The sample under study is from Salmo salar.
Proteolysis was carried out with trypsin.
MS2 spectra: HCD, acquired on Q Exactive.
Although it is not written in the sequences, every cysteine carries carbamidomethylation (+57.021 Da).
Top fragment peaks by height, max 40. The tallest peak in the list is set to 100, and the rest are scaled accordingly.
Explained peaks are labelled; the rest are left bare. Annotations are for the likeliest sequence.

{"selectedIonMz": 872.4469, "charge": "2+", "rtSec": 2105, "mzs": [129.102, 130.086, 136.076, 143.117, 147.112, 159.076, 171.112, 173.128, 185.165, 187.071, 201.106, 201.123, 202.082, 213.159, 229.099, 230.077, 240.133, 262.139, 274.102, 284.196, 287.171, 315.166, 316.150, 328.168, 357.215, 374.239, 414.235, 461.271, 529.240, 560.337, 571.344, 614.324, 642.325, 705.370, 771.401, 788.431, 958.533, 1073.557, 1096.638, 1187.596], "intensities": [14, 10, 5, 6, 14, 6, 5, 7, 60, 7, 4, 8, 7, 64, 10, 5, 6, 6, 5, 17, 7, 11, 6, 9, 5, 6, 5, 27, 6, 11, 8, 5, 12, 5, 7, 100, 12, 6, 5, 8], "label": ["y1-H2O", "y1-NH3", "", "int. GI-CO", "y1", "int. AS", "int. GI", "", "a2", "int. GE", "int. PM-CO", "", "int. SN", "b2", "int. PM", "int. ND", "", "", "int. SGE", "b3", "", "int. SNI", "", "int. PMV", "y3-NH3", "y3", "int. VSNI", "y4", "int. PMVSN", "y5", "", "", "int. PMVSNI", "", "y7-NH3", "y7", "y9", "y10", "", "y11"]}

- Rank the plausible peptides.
  VLASGENDGIPMVSNIK
Confidence: 99%
Not ruled out: n/a

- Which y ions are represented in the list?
  y1, y3, y4, y5, y7, y9, y10 and y11.

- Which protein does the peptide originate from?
  Phosphatidylcholine-sterol acyltransferase (lcat, A0A1S3KMB6), residues 245 to 261.